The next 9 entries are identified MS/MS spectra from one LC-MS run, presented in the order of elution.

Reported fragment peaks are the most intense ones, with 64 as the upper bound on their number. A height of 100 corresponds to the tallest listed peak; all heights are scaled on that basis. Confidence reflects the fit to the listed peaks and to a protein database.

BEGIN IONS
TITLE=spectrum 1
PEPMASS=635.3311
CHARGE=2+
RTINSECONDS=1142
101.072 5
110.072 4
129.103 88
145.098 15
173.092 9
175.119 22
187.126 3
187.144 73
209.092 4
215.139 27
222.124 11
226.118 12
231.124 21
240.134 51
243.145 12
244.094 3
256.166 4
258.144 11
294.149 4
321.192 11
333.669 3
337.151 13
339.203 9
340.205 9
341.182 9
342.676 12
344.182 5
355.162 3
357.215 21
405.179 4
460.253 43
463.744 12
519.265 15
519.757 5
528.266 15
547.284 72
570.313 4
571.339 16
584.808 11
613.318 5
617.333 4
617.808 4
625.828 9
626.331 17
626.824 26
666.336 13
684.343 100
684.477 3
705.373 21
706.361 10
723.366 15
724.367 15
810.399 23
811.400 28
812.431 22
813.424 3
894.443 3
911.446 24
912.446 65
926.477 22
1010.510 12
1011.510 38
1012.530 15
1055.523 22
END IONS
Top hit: TLENKHSPSTR
Posterior probability: 0.99
Also possible: none in contention
Mass error: +0.3 ppm; Explained intensity: 49%; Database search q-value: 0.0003; Source protein: Acyl-CoA synthetase short-chain family member 3, mitochondrial (ACSS3, Q9H6R3); Species: Homo sapiens; Residues the ladder does not order: P8-T10
Labelled peaks: y(1) +R 175.119, y(4) +PST 460.253, y(5) +S 547.284, y(6) +H 684.343, y(6)++ 342.676, y(7) +K 812.431, y(8) +N 926.477, y(8)++ 463.744, y(9) +E 1055.523, y(9)++ 528.266, y(10)++ +L 584.808, b(2) +TL 215.139, b(3) +E 344.182, y(6)-H2O 666.336, y(6)-H2O++ 333.669, y(9)-H2O++ 519.265, y(9)-NH3++ 519.757, b(6)-H2O 705.373, b(6)-NH3 706.361, a(2) 187.144, parent-H2O++ 626.331, parent-NH3++ 626.824, int NK 243.145, int EN 244.094, immonium H 110.072
Probably co-isolated: EKVTSGSTTTTR/2 at m/z 634.33, with b(2) 258.144, b(3) 357.215, y(7) 723.366, y(8) 810.399, y(9) 911.446, y(10) 1010.510

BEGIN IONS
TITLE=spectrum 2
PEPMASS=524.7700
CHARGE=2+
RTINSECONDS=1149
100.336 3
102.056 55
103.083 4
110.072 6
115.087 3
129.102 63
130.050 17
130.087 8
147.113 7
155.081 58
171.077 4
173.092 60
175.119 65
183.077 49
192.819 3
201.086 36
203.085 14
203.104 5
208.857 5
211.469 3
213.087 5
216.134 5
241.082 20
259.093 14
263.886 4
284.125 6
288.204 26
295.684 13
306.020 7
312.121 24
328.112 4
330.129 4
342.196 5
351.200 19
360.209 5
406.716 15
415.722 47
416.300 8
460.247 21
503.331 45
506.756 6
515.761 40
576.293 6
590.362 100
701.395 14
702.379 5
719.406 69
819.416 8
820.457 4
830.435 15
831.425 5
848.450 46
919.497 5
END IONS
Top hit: EAEESSKIR
Posterior probability: 0.99
Also possible: none in contention
Mass error: +5.5 ppm; Explained intensity: 75%; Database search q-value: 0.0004; Source protein: Signal recognition particle receptor subunit alpha (SRPRA, P08240); Species: Homo sapiens; Residues the ladder does not order: none
Labelled peaks: y(1) +R 175.119, y(2) +I 288.204, y(3) +K 416.300, y(4) +S 503.331, y(5) +S 590.362, y(5)++ 295.684, y(6) +E 719.406, y(6)++ 360.209, y(7) +E 848.450, y(8) +A 919.497, y(8)++ 460.247, b(2) +EA 201.086, b(3) +E 330.129, y(6)-H2O 701.395, y(6)-NH3 702.379, y(6)-H2O++ 351.200, y(7)-H2O 830.435, y(7)-NH3 831.425, y(7)-H2O++ 415.722, b(2)-H2O 183.077, b(3)-H2O 312.121, a(1) 102.056, a(2) 173.092, parent-H2O++ 515.761, int SK 216.134, int EE-H2O 241.082, int EE 259.093

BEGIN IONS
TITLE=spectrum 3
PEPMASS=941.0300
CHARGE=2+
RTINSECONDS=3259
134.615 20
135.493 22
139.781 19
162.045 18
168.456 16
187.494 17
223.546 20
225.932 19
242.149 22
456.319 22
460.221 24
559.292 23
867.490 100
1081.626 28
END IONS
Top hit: LQPAYQVTLPGQEPIVK
Posterior probability: 0.90
Also possible: none in contention
Mass error: +2.5 ppm; Explained intensity: 53%; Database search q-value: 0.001; Source protein: Eukaryotic translation initiation factor 2D (EIF2D, P41214); Species: Homo sapiens; Residues the ladder does not order: L1-Q2, P3-V7, T8-L9, P10-E13, P14-K17
Labelled peaks: y(4) 456.319, y(8) 867.490, y(10) +TL 1081.626, b(2) +LQ 242.149, int QPAY 460.221

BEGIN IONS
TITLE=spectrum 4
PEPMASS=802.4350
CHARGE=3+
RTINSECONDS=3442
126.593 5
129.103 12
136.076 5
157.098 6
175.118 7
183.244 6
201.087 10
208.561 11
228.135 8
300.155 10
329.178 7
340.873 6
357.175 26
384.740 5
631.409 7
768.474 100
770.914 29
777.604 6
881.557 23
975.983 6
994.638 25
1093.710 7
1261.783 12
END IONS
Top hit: GVAEVLQDGDC(cam)PAVLIPSKPLAR
Posterior probability: 0.90
Also possible: none in contention
Mass error: +2.0 ppm; Explained intensity: 76%; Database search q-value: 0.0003; Source protein: Choline transporter-like protein 2 (SLC44A2, Q8IWA5); Species: Homo sapiens; Residues the ladder does not order: G1-V2, V5-C11, P12-A13, P17-A22
Labelled peaks: y(1) +R 175.118, y(7) 768.474, y(7)++ 384.740, y(8) +I 881.557, y(9) +L 994.638, y(10) +V 1093.710, y(12) +PA 1261.783, y(12)++ 631.409, b(2) +GV 157.098, b(3) +A 228.135, b(4) +E 357.175, a(2) 129.103, int AE 201.087, int VAE 300.155

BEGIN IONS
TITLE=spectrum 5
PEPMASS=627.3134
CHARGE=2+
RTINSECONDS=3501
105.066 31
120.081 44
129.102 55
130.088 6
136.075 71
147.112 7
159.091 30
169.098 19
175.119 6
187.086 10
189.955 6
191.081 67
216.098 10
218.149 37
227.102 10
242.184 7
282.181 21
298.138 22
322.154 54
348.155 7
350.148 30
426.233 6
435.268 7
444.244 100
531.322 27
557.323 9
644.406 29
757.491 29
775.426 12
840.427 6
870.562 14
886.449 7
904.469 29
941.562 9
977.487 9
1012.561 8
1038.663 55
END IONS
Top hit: YWEAFLPEAK
Posterior probability: 0.99
Also possible: none in contention
Mass error: -0.5 ppm; Explained intensity: 59%; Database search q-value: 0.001; Residues the ladder does not order: Y1-W2, A4-F5, P7-E8
Labelled peaks: y(1) +K 147.112, y(2) +A 218.149, y(4) +PE 444.244, y(5) +L 557.323, y(7) +AF 775.426, y(8) +E 904.469, b(2) +YW 350.148, y(1)-H2O 129.102, y(1)-NH3 130.088, y(4)-H2O 426.233, y(8)-H2O 886.449, a(2) 322.154, int PE 227.102, int PEA 298.138, int EAF 348.155, immonium F 120.081, immonium Y 136.075, immonium W 159.091
Probably co-isolated: SQPAILLLTAAR/2 at m/z 627.38, with y(1) 175.119, b(2) 216.098, y(5) 531.322, y(6) 644.406, y(7) 757.491, y(10) 1038.663

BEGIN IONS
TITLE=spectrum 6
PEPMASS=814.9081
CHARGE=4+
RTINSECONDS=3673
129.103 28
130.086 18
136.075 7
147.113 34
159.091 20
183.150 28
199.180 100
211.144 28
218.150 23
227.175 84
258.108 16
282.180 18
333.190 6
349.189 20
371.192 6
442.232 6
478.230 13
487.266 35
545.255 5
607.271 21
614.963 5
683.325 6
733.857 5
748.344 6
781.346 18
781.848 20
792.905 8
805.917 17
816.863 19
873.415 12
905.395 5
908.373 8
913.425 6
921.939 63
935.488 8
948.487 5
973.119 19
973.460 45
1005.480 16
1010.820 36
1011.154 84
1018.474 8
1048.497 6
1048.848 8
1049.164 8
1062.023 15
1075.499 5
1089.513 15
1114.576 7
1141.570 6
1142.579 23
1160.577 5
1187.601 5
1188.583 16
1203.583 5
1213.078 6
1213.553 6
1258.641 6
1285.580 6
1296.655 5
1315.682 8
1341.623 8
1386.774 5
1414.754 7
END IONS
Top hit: ILIYNRPNMEAVPLAPGRDLDWDEEMAK
Posterior probability: 0.99
Also possible: none in contention
Mass error: -0.7 ppm; Explained intensity: 71%; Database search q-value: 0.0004; Source protein: Acyl-CoA synthetase short-chain family member 3, mitochondrial (ACSS3, Q9H6R3); Species: Homo sapiens; Residues the ladder does not order: Y4-A11, P16-D21, W22-D23
Labelled peaks: y(1) +K 147.113, y(2) +A 218.150, y(3) +M 349.189, y(4) +E 478.230, y(5) +E 607.271, y(7) +WD 908.373, y(13)++ 781.346, y(14)++ +A 816.863, y(15)++ +L 873.415, y(16)++ +P 921.939, y(16)+++ 614.963, y(25)+++ 973.119, y(26)+++ +I 1010.820, y(27)+++ +L 1048.497, b(2) +IL 227.175, b(11) 1315.682, b(12) +V 1414.754, y(1)-H2O 129.103, y(1)-NH3 130.086, y(16)-NH3++ 913.425, a(2) 199.180, int PL-CO 183.150, int PL 211.144, int PLA 282.180, immonium Y 136.075, immonium W 159.091, y(13)++ iso1 781.848, y(25)+++ iso1 973.460, y(26)+++ iso1 1011.154

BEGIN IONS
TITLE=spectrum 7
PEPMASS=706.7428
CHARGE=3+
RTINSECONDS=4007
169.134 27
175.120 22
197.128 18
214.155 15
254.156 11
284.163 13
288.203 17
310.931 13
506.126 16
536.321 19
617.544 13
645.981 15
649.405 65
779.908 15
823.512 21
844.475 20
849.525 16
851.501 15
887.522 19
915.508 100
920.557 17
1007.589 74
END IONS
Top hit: VRLM(ox)VTGAAPVSATVLTFLR
Posterior probability: 0.90
Also possible: none in contention
Mass error: +1.6 ppm; Explained intensity: 76%; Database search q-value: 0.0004; Source protein: Long-chain-fatty-acid--CoA ligase 1 (ACSL1, P33121); Species: Homo sapiens; Residues the ladder does not order: V1-A8, P10-V11, T14-V15, T17-F18
Labelled peaks: y(1) +R 175.120, y(2) +L 288.203, y(4) +TF 536.321, y(5) +L 649.405, y(7) +TV 849.525, y(8) +A 920.557, y(9) +S 1007.589, b(8) 844.475, b(9) +A 915.508, a(9) 887.522, int PV-CO 169.134, int PV 197.128, int PVS 284.163

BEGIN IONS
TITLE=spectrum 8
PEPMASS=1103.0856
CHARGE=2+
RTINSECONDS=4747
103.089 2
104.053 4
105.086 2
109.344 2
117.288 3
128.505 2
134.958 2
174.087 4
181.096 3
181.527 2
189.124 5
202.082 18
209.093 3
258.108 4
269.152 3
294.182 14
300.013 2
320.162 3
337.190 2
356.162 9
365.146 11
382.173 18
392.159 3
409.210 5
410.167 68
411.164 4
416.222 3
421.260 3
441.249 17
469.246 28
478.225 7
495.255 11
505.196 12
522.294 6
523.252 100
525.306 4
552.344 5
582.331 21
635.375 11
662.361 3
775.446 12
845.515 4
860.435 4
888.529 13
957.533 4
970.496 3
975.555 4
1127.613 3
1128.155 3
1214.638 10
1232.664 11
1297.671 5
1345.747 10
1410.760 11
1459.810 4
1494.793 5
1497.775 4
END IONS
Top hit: (pyro)-QPSNLPGTVAVHILSSTSLMAV
Posterior probability: 0.90
Also possible: none in contention
Mass error: +2.5 ppm; Explained intensity: 44%; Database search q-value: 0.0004; Source protein: Calpain-5 (CAPN5, O15484); Species: Homo sapiens; Residues the ladder does not order: Q1-P2, S3-N4, P6-I13, S15-L19, A21-V22
Labelled peaks: y(2) +AV 189.124, y(3) +M 320.162, b(2) +(pyro)-QP 209.093, b(4) +SN 410.167, b(5) +L 523.252, b(13) 1297.671, b(14) +L 1410.760, b(4)-H2O 392.159, a(2) 181.096, a(4) 382.173, a(5) 495.255, int PGTVAV 525.306, immonium M 104.053

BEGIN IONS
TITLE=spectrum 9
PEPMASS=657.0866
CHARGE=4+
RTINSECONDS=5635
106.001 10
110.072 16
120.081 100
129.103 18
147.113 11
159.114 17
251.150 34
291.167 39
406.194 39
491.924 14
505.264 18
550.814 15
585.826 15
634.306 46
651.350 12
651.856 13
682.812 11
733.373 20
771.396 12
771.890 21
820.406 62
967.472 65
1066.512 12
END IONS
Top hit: LHDKVHTVVASNNGSVFSVEVDGSK
Posterior probability: 0.90
Also possible: none in contention
Mass error: -0.8 ppm; Explained intensity: 87%; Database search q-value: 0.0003; Source protein: Propionyl-CoA carboxylase alpha chain, mitochondrial (PCCA, P05165); Species: Homo sapiens; Residues the ladder does not order: L1-H2, D3-A10, S11-N12, N13-V16, G23-S24
Labelled peaks: y(1) +K 147.113, y(3) +GS 291.167, y(4) +D 406.194, y(5) +V 505.264, y(6) +E 634.306, y(7) +V 733.373, y(8) +S 820.406, y(9) +F 967.472, b(2) +LH 251.150, b(10)++ 550.814, b(12)++ +SN 651.350, y(1)-H2O 129.103, b(15)-H2O++ 771.396, b(15)-NH3++ 771.890, immonium H 110.072, immonium F 120.081, b(12)++ iso1 651.856

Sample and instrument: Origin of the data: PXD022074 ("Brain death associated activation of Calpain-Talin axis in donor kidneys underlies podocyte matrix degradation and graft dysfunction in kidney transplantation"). This sample is of Homo sapiens origin. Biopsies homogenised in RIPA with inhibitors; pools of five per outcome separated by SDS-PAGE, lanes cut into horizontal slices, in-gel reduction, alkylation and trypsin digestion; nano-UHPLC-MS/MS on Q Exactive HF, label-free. Sample details: run type: fraction series; material: kidney cortex biopsy, pooled; fraction: gel slice 10. Protein cleavage by trypsin. The peptides were measured on Q Exactive HF.